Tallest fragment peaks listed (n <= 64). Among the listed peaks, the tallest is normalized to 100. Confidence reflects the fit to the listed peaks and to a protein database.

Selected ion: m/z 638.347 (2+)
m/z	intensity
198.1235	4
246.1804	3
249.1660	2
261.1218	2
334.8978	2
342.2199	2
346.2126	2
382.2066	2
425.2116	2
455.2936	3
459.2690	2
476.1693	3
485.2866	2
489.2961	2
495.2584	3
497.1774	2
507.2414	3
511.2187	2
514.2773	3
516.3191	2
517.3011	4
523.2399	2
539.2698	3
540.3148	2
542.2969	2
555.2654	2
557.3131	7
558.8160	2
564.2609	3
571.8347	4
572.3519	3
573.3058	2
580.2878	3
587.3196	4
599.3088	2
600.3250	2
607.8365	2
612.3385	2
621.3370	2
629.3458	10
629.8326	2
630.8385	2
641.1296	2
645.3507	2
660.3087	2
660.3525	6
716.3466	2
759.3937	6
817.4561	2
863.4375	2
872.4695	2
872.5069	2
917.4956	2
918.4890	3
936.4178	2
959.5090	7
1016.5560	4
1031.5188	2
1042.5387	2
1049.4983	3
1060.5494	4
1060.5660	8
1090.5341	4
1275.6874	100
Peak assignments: y4+ = 516.32, y5+ = 645.35, y6+ = 759.39, y7+ = 872.47, y8+ = 959.51, y9+ = 1060.57, b5+ = 517.30, b10++ = 571.83, y9-H2O+ = 1042.54, b2-H2O+ = 198.12, precursor-H2O++ = 629.35, precursor-NH3++ = 629.83, precursor+ = 1275.69
Top hit: SKTSINELLRD, 99%
Elemental formula: C53H94N16O20
Calculated monoisotopic mass: 1274.6830 Da
Share of listed intensity explained: 54%
Backbone bonds with an ion: 7 of 10
Measured neutral mass: 1274.679 Da
Residues the ladder does not order: S1-K2, L8-R10

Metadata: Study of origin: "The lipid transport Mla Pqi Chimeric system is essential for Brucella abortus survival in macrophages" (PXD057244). Sample origin: Brucella abortus. Cells lysed with DDM buffer and sonicated; avidin blocking; MpcA-StrepTag affinity purification on MagStrep XT beads; FASP tryptic digestion; LC-MS/MS on a timsTOF Pro. Sample conditions: material: cell lysate; extract: Strep-tag affinity pull-down of MpcA (MagStrep XT beads). Proteins were cut into peptides with trypsin. The experiment used timsTOF Pro as its mass spectrometer.